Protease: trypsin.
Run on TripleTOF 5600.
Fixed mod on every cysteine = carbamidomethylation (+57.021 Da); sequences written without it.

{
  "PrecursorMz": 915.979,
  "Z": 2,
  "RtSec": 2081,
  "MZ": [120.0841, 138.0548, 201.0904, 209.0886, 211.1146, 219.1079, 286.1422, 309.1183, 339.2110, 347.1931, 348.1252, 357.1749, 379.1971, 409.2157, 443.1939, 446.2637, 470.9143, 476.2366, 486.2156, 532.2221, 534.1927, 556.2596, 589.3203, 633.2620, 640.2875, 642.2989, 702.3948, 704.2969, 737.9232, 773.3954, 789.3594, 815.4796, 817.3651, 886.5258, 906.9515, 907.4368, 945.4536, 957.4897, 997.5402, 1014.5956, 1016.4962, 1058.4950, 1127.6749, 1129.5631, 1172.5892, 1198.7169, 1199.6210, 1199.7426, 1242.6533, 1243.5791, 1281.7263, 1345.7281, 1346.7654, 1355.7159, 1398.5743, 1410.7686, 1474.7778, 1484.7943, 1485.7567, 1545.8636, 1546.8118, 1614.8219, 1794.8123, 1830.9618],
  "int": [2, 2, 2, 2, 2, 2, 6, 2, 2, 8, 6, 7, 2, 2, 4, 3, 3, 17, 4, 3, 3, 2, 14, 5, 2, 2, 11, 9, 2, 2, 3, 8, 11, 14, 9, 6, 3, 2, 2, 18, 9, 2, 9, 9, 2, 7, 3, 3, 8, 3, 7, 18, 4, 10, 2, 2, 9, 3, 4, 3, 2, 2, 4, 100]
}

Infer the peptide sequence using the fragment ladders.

From precursor m/z 915.979 and charge 2+, the neutral mass comes to 1829.943 Da.

y series, read from the C-terminus, beginning at water plus a proton (19.018):
y ion 347.1931: +328.1753 = an unassigned stretch
y ion 476.2366: +129.0435 = E
y ion 589.3203: +113.0837 = L/I
y ion 702.3948: +113.0745 = L/I
y ion 815.4796: +113.0848 = L/I
y ion 886.5258: +71.0462 = A
y ion 1014.5956: +128.0698 = Q
y ion 1127.6749: +113.0793 = L/I
y ion 1198.7169: +71.0420 = A
y ion 1474.7778: +276.0609 = perhaps E + M(+15.99) (order unknown)
Last y ion to MH+: 356.17 = an unassigned stretch

The b-ion series, read from the N-terminus, with a start of 1.007 (one proton):
b ion 286.1422: +285.1349 = perhaps E + R, or V + W (order unknown)
b ion 357.1749: +71.0327 = A
b ion 486.2156: +129.0407 = E
b ion 633.2620: +147.0464 = M(+15.99)
b ion 704.2969: +71.0349 = A
b ion 817.3651: +113.0682 = L/I
b ion 1129.5631: +312.1980 = a mass that would fit R + R
b ion 1242.6533: +113.0902 = L/I
b ion 1484.7943: +242.1410 = perhaps E + L/I, or K + N (order unknown)
From the final b ion to the full peptide (MH+, water subtracted): 328.15 = an unassigned stretch

Result: [285.1349]AEM[Oxidation]ALQALLLE[328.1753], incomplete where a mass is shown. I and L are not distinguished.

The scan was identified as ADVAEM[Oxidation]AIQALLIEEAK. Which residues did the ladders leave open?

285.1349 Da is ADV, whose residues add up to 285.132.
328.1753 Da is EAK, whose residues add up to 328.175.
Total: 1829.944 Da calculated, 1829.943 Da from the precursor.

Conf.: very strong
Fragment annotation:
1830.96 → prec
1345.73 → y12
1014.60 → y9
476.24 → y4
589.32 → y5
886.53 → y8
702.39 → y6
817.37 → b8
1355.72 → b13
1127.67 → y10
704.30 → b7
1129.56 → b11
1474.78 → y13
347.19 → y3
1242.65 → b12
815.48 → y7
1198.72 → y11
357.17 → b4
286.14 → b3
348.13 → AEM[Oxidation] internal
633.26 → b6
486.22 → b5
1484.79 → b14
997.54 → y9-NH3